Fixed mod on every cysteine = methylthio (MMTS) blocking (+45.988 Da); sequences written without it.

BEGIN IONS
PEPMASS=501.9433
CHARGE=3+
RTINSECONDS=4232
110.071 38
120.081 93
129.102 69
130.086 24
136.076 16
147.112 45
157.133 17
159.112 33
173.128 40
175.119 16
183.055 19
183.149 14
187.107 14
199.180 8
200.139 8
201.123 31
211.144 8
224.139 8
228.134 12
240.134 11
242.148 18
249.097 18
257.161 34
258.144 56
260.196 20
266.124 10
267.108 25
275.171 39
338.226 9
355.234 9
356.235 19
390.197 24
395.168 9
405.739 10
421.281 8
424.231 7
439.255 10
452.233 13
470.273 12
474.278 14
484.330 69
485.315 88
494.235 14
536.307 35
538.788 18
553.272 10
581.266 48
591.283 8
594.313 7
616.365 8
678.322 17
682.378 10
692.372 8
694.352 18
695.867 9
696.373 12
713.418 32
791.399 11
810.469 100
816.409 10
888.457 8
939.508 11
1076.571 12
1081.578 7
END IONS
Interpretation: LSVQHEPPIIDQK, almost certain, 99%
Modifications: none | Elemental formula: C67H110N18O21 | Organism: Saccharomyces cerevisiae | Observed mass: 1502.808 Da
Interpreted peaks:
mz,ion
110.071,imm H
129.102,y1-H2O
130.086,y1-NH3
147.112,y1
173.128,a2
201.123,b2
257.161,y2-H2O
258.144,y2-NH3
275.171,y2
390.197,y3
395.168,QHE internal
405.739,y7++
421.281,PPII internal
439.255,PIID internal
494.235,VQHE internal
536.307,PPIID internal
538.788,y9++
616.365,y5
694.352,b6
695.867,y12++
696.373,y12++ 13C
713.418,y6
791.399,b7
810.469,y7
888.457,b8
939.508,y8
1076.571,y9

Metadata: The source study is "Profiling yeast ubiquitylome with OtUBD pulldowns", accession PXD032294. The sample originates from Saccharomyces cerevisiae. Conditions of this sample: material: whole cell lysate, affinity pulldown eluate; medium: YPD; time: mid-exponential phase. Peptides were produced with trypsin as the protease. For these measurements the instrument was Q Exactive.